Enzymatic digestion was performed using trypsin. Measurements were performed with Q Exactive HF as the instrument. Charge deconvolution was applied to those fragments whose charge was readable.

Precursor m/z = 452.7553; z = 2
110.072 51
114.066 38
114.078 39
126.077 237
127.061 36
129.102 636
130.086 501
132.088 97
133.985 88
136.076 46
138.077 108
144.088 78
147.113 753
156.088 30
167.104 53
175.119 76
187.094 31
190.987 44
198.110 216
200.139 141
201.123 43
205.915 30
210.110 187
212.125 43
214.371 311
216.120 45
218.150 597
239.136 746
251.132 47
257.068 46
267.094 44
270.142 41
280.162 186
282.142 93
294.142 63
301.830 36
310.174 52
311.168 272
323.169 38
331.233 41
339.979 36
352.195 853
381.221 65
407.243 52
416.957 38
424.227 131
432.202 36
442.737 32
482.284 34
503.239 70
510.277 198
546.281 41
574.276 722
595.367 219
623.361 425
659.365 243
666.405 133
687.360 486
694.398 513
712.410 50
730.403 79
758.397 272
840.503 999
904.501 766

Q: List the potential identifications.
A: RM[Oxidation]QAAIAK
ID confidence: 99%

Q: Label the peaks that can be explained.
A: 129.10 -> y1-H2O | 130.09 -> y1-NH3 | 147.11 -> y1 | 200.14 -> y2-H2O | 201.12 -> y2-NH3 | 218.15 -> y2 | 331.23 -> y3 | 432.20 -> b3 | 503.24 -> b4 | 510.28 -> b5-CH4SO | 546.28 -> a5 | 574.28 -> b5 | 623.36 -> b6-CH4SO | 659.37 -> a6 | 687.36 -> b6 | 694.40 -> b7-CH4SO | 730.40 -> a7 | 758.40 -> b7 | 904.50 -> prec